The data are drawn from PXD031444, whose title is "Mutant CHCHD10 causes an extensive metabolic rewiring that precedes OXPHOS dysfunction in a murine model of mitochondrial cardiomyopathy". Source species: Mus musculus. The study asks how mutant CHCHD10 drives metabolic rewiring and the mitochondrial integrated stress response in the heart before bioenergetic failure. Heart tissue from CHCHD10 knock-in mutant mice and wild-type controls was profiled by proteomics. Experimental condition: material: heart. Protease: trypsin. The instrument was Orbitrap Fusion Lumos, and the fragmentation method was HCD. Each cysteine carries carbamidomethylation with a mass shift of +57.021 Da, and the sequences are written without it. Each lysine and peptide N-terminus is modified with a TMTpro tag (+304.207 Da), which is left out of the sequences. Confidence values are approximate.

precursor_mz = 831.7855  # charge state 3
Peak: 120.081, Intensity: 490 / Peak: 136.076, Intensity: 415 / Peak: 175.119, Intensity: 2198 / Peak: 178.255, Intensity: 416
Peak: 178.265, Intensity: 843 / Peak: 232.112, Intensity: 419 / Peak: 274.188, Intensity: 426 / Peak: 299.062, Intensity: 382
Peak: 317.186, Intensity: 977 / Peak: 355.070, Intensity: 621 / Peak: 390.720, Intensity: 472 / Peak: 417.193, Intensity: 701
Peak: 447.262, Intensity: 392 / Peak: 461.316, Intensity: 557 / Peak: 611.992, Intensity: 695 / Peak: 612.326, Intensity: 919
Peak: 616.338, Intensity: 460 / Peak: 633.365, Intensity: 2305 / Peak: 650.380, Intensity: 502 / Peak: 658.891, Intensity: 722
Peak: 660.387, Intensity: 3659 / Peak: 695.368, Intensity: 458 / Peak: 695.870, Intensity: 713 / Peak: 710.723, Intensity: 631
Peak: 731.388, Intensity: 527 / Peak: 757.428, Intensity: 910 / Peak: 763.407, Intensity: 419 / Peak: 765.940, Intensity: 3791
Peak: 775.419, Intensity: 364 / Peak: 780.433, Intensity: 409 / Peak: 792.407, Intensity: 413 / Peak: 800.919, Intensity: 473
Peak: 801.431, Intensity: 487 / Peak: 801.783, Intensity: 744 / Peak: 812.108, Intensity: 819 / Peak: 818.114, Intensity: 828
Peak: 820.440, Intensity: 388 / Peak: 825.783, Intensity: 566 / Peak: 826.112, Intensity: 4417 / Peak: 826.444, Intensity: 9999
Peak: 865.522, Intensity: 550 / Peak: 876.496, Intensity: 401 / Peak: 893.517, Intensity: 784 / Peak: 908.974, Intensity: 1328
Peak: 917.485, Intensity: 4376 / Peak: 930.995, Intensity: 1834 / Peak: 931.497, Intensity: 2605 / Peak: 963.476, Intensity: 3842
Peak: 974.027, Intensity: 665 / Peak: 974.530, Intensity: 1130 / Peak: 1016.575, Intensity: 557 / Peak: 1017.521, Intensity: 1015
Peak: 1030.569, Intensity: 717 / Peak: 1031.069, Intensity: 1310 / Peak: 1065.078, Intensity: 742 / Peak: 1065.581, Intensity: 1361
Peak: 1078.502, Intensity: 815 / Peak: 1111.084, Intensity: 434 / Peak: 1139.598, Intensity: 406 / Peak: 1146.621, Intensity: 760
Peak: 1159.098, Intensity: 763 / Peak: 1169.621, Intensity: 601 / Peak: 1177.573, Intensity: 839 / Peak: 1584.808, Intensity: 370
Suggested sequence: RGDFIPGLRVDGMDILCVR (99%)
Molecular formula: C102[13C]7H182N30[15N]2O30S2 | Monoisotopic mass: 2492.3317 Da | Matched intensity: 77% | Taxon: Mus musculus
Peak identities: 175.119 -> y1 +R; 274.188 -> y2 +V; 660.387 -> y5 +ILC; 775.419 -> y6 +D; 963.476 -> y8 +GM; 1078.502 -> y9 +D; 1177.573 -> y10 +V; 800.919 -> y14^2+; 930.995 -> y16^2+ +FI; 461.316 -> b1 +R; 633.365 -> b3 +GD; 317.186 -> b3^2+; 780.433 -> b4 +F; 390.720 -> b4^2+; 893.517 -> b5 +I; 447.262 -> b5^2+; 658.891 -> b9^2+; 765.940 -> b11^2+ +VD; 917.485 -> b14^2+ +GMD; 974.027 -> b15^2+ +I; 1030.569 -> b16^2+ +L; 417.193 -> y3-NH3; 792.407 -> y14-NH3^2+; 616.338 -> b3-NH3; 763.407 -> b4-NH3; 876.496 -> b5-NH3; 650.380 -> b9-NH3^2+; 757.428 -> b11-NH3^2+; 908.974 -> b14-NH3^2+; 865.522 -> a5; 825.783 -> precursor-H2O^3+; 826.112 -> precursor-NH3^3+; 120.081 -> Imm-F; 826.444 -> precursor-NH3^3+ isotope; 931.497 -> y16^2+ isotope; 974.530 -> b15^2+ isotope; 1031.069 -> b16^2+ isotope